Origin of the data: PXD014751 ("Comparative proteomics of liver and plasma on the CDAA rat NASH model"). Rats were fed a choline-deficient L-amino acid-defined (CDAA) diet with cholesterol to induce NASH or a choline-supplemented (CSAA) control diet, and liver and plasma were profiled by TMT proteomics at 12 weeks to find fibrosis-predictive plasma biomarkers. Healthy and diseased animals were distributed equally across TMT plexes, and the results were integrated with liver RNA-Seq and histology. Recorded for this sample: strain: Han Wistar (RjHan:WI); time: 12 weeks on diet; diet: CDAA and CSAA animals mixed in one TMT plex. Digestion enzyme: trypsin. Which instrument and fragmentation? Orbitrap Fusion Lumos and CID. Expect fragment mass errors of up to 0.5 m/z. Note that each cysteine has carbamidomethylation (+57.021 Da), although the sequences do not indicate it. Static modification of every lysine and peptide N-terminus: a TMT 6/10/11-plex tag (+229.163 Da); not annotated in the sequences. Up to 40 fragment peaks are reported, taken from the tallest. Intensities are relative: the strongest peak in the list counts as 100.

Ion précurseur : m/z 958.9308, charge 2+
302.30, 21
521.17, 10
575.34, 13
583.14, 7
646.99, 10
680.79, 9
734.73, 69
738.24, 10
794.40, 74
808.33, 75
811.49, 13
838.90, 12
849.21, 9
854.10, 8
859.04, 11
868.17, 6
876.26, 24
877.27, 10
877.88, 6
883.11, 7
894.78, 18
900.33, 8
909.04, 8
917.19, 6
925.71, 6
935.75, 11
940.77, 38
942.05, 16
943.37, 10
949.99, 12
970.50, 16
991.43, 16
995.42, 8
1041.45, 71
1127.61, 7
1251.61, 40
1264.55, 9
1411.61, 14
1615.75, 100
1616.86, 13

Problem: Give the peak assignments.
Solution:
  302.30 y2 +PW
  876.26 y7
  970.50 b6
  1041.45 b7 +A
  521.17 b7 2+
  1251.61 b9 +PL
  1411.61 b10 +C
  734.73 b11 2+ +G
  1615.75 b12 +F
  808.33 b12 2+
  949.99 p-H2O 2+
  877.27 y7 isotope
  1616.86 b12 isotope

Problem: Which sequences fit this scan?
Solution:
#1 AHCEENAPLCGFPW (confidence 0.99)

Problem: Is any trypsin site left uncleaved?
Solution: No, none.